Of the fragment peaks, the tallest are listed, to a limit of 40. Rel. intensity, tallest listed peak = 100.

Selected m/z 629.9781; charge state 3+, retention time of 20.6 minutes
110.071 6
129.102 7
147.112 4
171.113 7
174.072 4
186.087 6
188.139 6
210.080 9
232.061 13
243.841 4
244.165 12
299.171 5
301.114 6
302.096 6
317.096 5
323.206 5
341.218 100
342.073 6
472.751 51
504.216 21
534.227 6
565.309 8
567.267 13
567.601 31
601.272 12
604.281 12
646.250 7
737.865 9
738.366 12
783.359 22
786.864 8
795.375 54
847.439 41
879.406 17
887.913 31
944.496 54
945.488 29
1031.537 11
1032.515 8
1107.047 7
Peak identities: 147.112: y1; 244.165: y2; 341.218: y3; 565.309: y5; 847.439: y8; 944.496: y9; 472.751: y9²⁺; 1031.537: y10; 737.865: y14²⁺; 795.375: y15²⁺; 887.913: y17²⁺; 171.113: b2; 299.171: b3; 129.102: y1-H2O; 323.206: y3-H2O; 786.864: y15-NH3²⁺; 879.406: y17-NH3²⁺; 186.087: GQ internal; 301.114: GQN(+0.98) internal; 302.096: N(+0.98)GE internal; 604.281: PPNASH internal; 110.071: Imm-H; 738.366: y14²⁺ 13C
First choice: LGQN(+0.98)GEEKSPPNASHPPK [99%]
Modifications: deamidation on N4
Monoisotopic mass: 1886.9123 Da
From protein: CapZ-interacting protein (RCSD1, Q6JBY9)
Position in protein: 60-77
Organism: Homo sapiens
Order taken from the database: G5-K8, P11-A13, S14-H15

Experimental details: This sample is of Homo sapiens origin. Spectra were acquired by HCD fragmentation.